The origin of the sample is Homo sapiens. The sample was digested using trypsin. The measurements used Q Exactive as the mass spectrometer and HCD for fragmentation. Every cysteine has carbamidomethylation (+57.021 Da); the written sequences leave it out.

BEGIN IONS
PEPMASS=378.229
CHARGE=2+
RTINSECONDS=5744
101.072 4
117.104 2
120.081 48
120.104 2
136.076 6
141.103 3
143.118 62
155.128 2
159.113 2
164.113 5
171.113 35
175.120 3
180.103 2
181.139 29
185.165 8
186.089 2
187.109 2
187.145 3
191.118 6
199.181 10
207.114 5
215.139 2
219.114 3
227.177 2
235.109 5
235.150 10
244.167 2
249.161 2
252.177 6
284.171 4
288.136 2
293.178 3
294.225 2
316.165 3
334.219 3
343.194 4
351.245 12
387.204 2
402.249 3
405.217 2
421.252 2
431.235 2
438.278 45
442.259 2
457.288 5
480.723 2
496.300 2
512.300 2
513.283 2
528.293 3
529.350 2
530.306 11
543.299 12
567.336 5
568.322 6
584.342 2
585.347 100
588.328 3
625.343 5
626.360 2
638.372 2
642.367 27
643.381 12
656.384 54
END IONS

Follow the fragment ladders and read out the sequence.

The neutral mass is 754.443 Da for the 2+ precursor at m/z 378.229.

The y-ion series, read from the C-terminus, with a start of 19.018 (water plus a proton):
y1 181.139: +162.121 = R(+6.02)
y2 252.177: +71.038 = A
y3 351.245: +99.068 = V
y4 438.278: +87.033 = S
y5 585.347: +147.069 = F
y6 656.384: +71.037 = A
The whole peptide (MH+) lies 99.07 above the last y ion, matching V

b ions, from the N-terminus, starting at a proton (1.007):
b2 171.113: +170.106 = perhaps A + V, or G + L/I (order unknown)
b4 405.217: +234.104 = perhaps A + Y, or F + S, or H + P (order unknown)
From the final b ion to the full peptide (MH+, water subtracted): 332.22 = a gap, left open

The assignment is VAFSVAR(+6), and calculation gives its mass as 754.443 Da.

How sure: 99%
Peak assignments: y(1) +R(+6) 181.14 | y(2) +A 252.18 | y(3) +V 351.25 | y(4) +S 438.28 | y(5) +F 585.35 | y(5)^2 293.18 | y(6) +A 656.38 | b(2) +VA 171.11 | b(4) +FS 405.22 | y(1)-NH3 164.11 | y(2)-NH3 235.15 | y(3)-NH3 334.22 | y(4)-NH3 421.25 | y(5)-H2O 567.34 | y(5)-NH3 568.32 | y(5)-H2O^2 284.17 | y(6)-H2O 638.37 | b(4)-H2O 387.20 | a(2) 143.12 | int. SV-CO 159.11 | int. SV 187.11 | int. AF-CO 191.12 | int. FS-CO 207.11 | int. AF 219.11 | int. FS 235.11 | immonium F 120.08